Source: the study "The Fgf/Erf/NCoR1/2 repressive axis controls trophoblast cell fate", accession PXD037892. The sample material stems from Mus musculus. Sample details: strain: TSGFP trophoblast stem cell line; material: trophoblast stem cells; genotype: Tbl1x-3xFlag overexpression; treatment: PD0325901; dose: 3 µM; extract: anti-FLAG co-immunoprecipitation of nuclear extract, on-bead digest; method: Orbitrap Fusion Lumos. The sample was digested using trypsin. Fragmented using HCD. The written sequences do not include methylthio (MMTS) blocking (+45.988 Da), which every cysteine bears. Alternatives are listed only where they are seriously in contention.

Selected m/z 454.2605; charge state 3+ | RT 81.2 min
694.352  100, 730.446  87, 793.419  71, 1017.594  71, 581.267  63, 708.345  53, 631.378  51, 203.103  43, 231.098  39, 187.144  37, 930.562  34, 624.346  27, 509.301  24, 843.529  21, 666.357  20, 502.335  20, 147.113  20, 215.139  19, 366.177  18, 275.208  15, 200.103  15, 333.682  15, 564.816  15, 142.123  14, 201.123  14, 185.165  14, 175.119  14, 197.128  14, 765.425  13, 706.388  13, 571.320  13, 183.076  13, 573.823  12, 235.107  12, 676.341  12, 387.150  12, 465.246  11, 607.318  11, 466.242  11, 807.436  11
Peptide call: ITESSIVENLKK
Confidence in the match: very strong
PTMs: none
Calculated monoisotopic mass: 1359.7609 Da
Mass error: -0.9 ppm
Intensity explained: 51%
Bond coverage: 10 of 11
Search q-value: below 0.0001
Taxon: Mus musculus
Residues the ladder does not order: N9-L10
Interpreted peaks:
694.352  100 (n/a), 730.446  87 (y6), 793.419  71 (n/a), 1017.594  71 (y9), 581.267  63 (n/a), 708.345  53 (n/a), 631.378  51 (y5), 203.103  43 (internal-TE-CO), 231.098  39 (internal-TE), 187.144  37 (a2), 930.562  34 (y8), 624.346  27 (y11^2+), 509.301  24 (y9^2+), 843.529  21 (y7), 666.357  20 (n/a), 502.335  20 (y4), 147.113  20 (y1), 215.139  19 (b2), 366.177  18 (n/a), 275.208  15 (y2), 200.103  15 (n/a), 333.682  15 (n/a), 564.816  15 (y10-H2O^2+), 142.123  14 (n/a), 201.123  14 (internal-SI), 185.165  14 (n/a), 175.119  14 (n/a), 197.128  14 (b2-H2O), 765.425  13 (n/a), 706.388  13 (n/a), 571.320  13 (n/a), 183.076  13 (n/a), 573.823  12 (y10^2+), 235.107  12 (n/a), 676.341  12 (n/a), 387.150  12 (n/a), 465.246  11 (n/a), 607.318  11 (n/a), 466.242  11 (n/a), 807.436  11 (n/a)